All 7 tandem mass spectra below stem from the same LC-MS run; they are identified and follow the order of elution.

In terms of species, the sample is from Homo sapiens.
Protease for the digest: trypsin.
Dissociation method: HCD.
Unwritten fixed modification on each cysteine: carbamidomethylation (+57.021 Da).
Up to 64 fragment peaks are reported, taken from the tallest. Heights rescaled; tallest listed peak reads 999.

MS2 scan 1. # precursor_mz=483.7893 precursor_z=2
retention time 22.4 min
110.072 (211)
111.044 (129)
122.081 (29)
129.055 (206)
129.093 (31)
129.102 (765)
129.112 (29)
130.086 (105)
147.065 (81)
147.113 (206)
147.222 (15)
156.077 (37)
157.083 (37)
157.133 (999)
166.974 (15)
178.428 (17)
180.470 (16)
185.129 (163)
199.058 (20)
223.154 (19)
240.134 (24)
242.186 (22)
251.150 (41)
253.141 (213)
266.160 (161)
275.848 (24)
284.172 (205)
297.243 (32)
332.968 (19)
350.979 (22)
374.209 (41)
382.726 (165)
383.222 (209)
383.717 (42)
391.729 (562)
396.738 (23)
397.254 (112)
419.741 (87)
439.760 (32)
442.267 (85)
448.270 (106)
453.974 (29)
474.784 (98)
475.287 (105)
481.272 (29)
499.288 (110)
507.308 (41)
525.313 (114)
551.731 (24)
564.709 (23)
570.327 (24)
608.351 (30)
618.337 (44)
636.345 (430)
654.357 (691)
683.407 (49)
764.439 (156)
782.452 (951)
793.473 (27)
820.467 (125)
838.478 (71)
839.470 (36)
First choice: AIKEQLHK (0.99)
Monoisotopic mass: 965.5658 Da
Assignments: 157.133 [a2], 782.452 [y6], 129.102 [y1-H2O], 654.357 [y5], 391.729 [y6++], 636.345 [y5-H2O], 110.072 [imm(H)], 383.222 [y6-NH3++], 147.113 [y1], 284.172 [y2], 382.726 [y6-H2O++], 185.129 [b2], 266.160 [y2-H2O], 764.439 [y6-H2O], 820.467 [b7], 525.313 [y4], 397.254 [y3], 499.288 [IKEQ internal], 448.270 [y7++], 475.287 [parent-H2O++ isotope], 130.086 [y1-NH3], 474.784 [parent-H2O++], 442.267 [b4], 683.407 [b6], 251.150 [LH internal], 439.760 [y7-NH3++], 570.327 [b5], 242.186 [IK internal], 223.154 [LH-CO internal]

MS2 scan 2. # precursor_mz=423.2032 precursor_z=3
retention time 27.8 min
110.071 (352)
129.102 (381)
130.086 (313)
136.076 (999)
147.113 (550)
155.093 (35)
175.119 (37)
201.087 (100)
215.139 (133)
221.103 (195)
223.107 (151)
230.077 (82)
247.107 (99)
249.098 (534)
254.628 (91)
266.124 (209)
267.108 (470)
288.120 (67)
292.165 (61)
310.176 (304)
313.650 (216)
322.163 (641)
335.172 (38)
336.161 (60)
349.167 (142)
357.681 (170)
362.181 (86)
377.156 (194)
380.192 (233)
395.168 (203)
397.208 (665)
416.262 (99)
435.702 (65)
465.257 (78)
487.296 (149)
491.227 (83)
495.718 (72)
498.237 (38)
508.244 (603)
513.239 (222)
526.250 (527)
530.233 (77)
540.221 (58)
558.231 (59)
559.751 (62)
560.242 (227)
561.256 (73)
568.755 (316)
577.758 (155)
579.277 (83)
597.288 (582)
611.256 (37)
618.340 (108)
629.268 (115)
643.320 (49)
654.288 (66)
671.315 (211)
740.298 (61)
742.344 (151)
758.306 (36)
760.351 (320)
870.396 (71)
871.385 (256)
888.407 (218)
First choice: LEHQYAQ(+0.98)SYK (0.99)
Monoisotopic mass: 1266.5881 Da
Assignments: 136.076 [imm(Y)], 397.208 [y3], 508.244 [b4], 597.288 [y5], 147.113 [y1], 249.098 [EH-H2O internal], 526.250 [y4], 267.108 [EH internal], 129.102 [y1-H2O], 110.071 [imm(H)], 760.351 [y6], 568.755 [y9-H2O++], 130.086 [y1-NH3], 310.176 [y2], 871.385 [b7], 380.192 [b3], 513.239 [y8++], 888.407 [y7], 671.315 [b5], 266.124 [HQ internal], 395.168 [EHQ internal], 377.156 [EHQ-H2O internal], 577.758 [y9++], 742.344 [b6], 215.139 [a2], 201.087 [AQ(+0.98) internal], 254.628 [b4++], 362.181 [b3-H2O], 491.227 [b4-NH3], 579.277 [y5-H2O], 561.256 [b9++], 870.396 [y7-H2O], 288.120 [AQ(+0.98)S internal], 654.288 [b5-NH3], 435.702 [y7-H2O++], 292.165 [y2-H2O], 336.161 [b5++], 558.231 [EHQY internal], 643.320 [a5]

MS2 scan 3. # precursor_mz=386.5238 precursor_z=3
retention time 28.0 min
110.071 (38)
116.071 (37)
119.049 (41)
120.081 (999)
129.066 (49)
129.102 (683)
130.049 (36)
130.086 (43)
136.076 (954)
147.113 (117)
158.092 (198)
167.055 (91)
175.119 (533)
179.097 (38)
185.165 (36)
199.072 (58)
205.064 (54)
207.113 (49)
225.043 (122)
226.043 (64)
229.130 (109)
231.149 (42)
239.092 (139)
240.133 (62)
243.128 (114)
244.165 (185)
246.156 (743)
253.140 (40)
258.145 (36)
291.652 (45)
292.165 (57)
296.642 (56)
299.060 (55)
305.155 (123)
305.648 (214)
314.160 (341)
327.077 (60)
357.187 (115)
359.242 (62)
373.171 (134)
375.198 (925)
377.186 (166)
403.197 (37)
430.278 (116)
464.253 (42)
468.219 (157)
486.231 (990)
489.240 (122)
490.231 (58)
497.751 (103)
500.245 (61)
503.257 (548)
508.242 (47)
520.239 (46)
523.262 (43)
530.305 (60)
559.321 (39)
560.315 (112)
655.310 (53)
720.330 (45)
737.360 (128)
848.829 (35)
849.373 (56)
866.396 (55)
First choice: YKQ(+0.98)SFQEAR (0.99)
Monoisotopic mass: 1156.5513 Da
Assignments: 120.081 [imm(F)], 486.231 [y4-NH3], 136.076 [imm(Y)], 375.198 [y3], 246.156 [y2], 503.257 [y4], 175.119 [y1], 158.092 [y1-NH3], 737.360 [y6], 489.240 [y8-NH3++], 357.187 [y3-H2O], 243.128 [y4-H2O++], 229.130 [y2-NH3], 497.751 [y8++], 490.231 [b4-H2O], 292.165 [b2], 849.373 [y7-NH3], 866.396 [y7], 655.310 [b5], 508.242 [b4], 720.330 [y6-NH3], 179.097 [y3-H2O++], 403.197 [b3-H2O], 258.145 [KQ(+0.98) internal]

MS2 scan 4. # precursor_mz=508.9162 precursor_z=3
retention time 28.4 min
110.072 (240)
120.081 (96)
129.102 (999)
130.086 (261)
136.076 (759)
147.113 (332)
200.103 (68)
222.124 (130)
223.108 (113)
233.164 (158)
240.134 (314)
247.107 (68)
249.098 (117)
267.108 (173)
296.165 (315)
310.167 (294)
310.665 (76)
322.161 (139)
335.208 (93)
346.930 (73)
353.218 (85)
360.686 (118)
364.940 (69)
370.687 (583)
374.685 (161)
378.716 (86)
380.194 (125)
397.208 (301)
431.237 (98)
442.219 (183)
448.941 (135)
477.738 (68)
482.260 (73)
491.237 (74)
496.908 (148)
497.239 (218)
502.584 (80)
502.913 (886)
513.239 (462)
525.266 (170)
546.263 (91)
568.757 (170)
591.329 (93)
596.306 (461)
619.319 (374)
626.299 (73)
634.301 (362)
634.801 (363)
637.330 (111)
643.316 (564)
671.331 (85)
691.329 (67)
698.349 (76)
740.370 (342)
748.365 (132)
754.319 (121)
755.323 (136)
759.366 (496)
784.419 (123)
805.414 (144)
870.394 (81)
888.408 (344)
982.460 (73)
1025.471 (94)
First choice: EKLEHQ(+0.98)YAQSYK (0.99)
Monoisotopic mass: 1523.7256 Da
Assignments: 129.102 [y1-H2O], 502.913 [parent-H2O+++], 136.076 [imm(Y)], 759.366 [y6], 513.239 [y8++], 596.306 [y5], 619.319 [b5-H2O], 634.801 [y10++ isotope], 634.301 [y10++], 888.408 [y7], 147.113 [y1], 240.134 [b2-H2O], 397.208 [y3], 130.086 [y1-NH3], 110.072 [imm(H)], 267.108 [EH internal], 525.266 [y4], 568.757 [y9-H2O++], 374.685 [b6-H2O++], 748.365 [b6-H2O], 380.194 [LEH internal], 249.098 [EH-H2O internal], 637.330 [b5], 1025.471 [y8], 353.218 [b3-H2O], 870.394 [y7-H2O], 698.349 [y11++], 482.260 [b4-H2O], 982.460 [b8-H2O], 200.103 [AQ internal]

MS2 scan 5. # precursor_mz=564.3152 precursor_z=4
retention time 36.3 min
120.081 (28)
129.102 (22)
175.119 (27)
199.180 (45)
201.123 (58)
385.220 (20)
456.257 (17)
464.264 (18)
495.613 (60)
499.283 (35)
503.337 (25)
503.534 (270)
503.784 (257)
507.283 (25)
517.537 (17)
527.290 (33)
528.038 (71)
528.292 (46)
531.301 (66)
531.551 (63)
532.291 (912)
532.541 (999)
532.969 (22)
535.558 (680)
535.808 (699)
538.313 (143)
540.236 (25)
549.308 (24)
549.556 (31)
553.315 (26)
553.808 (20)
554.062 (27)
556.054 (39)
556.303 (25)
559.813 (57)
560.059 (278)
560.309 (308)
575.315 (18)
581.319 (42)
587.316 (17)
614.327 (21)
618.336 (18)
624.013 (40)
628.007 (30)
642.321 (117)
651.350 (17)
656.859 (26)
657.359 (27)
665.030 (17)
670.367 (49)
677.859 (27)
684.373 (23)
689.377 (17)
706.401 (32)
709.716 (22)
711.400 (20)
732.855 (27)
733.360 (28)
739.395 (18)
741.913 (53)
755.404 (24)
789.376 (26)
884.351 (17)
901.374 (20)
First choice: DLRQELAVRERQQEVTRK (0.90)
Monoisotopic mass: 2253.2302 Da
Assignments: 535.808 [y17++++ isotope], 535.558 [y17++++], 560.309 [parent-NH3++++ isotope], 560.059 [parent-NH3++++], 538.313 [y13+++], 642.321 [b5], 201.123 [a2], 559.813 [parent-H2O++++], 741.913 [y12-NH3++], 624.013 [y15+++], 657.359 [y10-NH3++ isotope], 656.859 [y10-NH3++], 755.404 [b6], 129.102 [y1-H2O], 614.327 [a5], 385.220 [b3], 739.395 [b12-NH3++], 587.316 [y9++], 651.350 [b16+++], 456.257 [b11+++]

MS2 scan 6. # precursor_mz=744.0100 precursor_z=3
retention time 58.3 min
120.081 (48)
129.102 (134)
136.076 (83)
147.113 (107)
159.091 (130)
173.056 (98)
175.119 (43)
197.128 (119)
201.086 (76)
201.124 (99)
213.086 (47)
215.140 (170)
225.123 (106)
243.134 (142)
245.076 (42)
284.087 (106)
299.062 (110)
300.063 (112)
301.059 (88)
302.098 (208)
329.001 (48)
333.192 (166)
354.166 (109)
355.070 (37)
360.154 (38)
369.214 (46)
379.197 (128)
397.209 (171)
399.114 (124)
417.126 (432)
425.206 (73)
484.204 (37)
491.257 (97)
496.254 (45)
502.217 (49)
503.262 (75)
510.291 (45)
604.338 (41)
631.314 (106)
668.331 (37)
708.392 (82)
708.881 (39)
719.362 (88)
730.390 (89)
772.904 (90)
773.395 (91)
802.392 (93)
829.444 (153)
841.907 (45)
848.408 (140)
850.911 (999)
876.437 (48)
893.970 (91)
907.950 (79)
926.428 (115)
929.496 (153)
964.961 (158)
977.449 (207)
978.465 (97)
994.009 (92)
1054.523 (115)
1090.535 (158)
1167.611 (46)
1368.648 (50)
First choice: DGEDIPDFSSLKEETAYWK (0.99)
Monoisotopic mass: 2229.0114 Da
Assignments: 850.911 [y14++], 417.126 [b4], 302.098 [b3], 333.192 [y2], 964.961 [y16++], 129.102 [y1-H2O], 159.091 [imm(W)], 399.114 [b4-H2O], 926.428 [y7], 1054.523 [y8], 147.113 [y1], 284.087 [b3-H2O], 201.124 [SL internal], 173.056 [b2], 802.392 [y13++], 136.076 [imm(Y)], 120.081 [imm(F)], 213.086 [PD internal], 1167.611 [y9], 841.907 [y14-H2O++], 496.254 [y3], 245.076 [ED internal], 360.154 [PDF internal], 668.331 [y5]

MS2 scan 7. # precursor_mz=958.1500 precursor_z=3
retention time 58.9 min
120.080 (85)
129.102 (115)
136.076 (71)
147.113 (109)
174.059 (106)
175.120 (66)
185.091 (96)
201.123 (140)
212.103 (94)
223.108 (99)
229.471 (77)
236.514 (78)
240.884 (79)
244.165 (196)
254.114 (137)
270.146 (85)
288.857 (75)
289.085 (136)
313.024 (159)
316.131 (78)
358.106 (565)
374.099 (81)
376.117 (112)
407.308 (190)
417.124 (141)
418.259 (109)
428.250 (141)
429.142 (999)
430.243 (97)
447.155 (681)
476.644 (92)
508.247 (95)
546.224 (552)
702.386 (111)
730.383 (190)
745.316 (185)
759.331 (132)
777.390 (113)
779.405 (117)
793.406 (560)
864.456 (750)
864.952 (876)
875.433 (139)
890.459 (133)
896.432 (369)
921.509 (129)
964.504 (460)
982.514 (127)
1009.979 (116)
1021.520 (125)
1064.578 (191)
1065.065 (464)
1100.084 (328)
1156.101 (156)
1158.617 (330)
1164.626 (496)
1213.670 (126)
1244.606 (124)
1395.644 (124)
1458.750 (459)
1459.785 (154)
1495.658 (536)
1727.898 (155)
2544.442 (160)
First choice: (+42.01)-MDSAVQASLSLPATPVGKGTENTFPSPK (0.90)
Monoisotopic mass: 2871.4324 Da
Assignments: 429.142 [b4-H2O], 864.952 [y17++ isotope], 864.456 [y17++], 447.155 [b4], 358.106 [b3-H2O], 546.224 [b5], 964.504 [y19++], 1458.750 [y14], 1100.084 [y22++], 244.165 [y2], 1064.578 [y21++], 745.316 [b7], 1727.898 [y17], 428.250 [y4], 201.123 [SL internal], 289.085 [b2], 129.102 [y1-H2O], 376.117 [b3], 147.113 [y1], 174.059 [b1], 185.091 [PS internal], 270.146 [PAT internal], 120.080 [imm(F)]